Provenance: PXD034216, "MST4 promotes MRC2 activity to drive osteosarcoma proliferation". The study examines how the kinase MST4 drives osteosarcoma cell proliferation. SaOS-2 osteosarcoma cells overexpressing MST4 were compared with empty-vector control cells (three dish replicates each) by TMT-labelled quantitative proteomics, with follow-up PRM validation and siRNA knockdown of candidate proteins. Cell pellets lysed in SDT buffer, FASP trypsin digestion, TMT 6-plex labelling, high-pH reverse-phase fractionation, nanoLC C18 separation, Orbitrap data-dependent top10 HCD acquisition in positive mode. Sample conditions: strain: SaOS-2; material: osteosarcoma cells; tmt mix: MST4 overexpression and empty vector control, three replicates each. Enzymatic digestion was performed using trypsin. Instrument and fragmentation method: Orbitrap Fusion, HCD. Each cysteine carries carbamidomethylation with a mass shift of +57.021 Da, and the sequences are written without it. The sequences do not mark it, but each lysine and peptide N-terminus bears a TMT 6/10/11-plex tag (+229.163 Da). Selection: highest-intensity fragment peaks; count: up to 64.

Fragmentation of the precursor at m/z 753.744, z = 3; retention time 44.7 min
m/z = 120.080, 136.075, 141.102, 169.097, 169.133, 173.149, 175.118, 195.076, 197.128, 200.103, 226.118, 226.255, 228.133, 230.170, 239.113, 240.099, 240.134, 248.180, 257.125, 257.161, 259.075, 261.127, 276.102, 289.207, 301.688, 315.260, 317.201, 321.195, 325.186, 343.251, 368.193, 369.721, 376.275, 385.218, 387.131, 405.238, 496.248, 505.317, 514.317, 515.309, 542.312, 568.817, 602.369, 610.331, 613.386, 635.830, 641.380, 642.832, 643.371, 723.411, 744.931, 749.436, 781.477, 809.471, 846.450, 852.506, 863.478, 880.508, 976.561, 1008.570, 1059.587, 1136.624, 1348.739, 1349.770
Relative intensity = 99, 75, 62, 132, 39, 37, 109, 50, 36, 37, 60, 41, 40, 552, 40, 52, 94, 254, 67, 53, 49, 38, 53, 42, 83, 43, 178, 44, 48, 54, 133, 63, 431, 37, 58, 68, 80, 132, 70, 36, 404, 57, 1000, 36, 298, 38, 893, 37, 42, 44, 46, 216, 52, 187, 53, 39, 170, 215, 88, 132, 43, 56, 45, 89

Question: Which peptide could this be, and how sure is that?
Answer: SPQVPAAQQM[+15.9949]LNFPEK, probability 99%

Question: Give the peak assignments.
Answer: 120.080 = immonium F, 141.102 = int(PA-CO), 169.097 = int(PA), 169.133 = int(VP-CO), 197.128 = int(VP), 200.103 = int(AQ), 226.118 = int(PQ), 228.133 = int(QV), 230.170 = whole tag, 240.134 = int(PAA), 257.125 = int(QQ), 261.127 = int(M[+15.9949]L), 276.102 = int(QM[+15.9949]), 289.207 = a1+, 301.688 = y3++, 317.201 = b1+, 325.186 = int(PQV), 368.193 = int(PAAQ), 376.275 = y1+, 496.248 = int(PAAQQ), 505.317 = y2+, 514.317 = a3+, 542.312 = b3+, 602.369 = y3+, 613.386 = a4+, 641.380 = b4+, 749.436 = y4+, 781.477 = a6+, 809.471 = b6+, 846.450 = y5-NH3+, 852.506 = a7+, 863.478 = y5+, 880.508 = b7+, 976.561 = y6+, 1008.570 = b8+, 1136.624 = b9+

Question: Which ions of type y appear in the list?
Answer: y1, y2, y3, y4, y5 and y6.

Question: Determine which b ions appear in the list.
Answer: b1, b3, b4, b6, b7, b8 and b9.

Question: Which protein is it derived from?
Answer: SWI/SNF complex subunit SMARCC1 (SMARCC1, Q92922), residues 573 to 588.

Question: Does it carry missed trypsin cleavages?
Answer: No.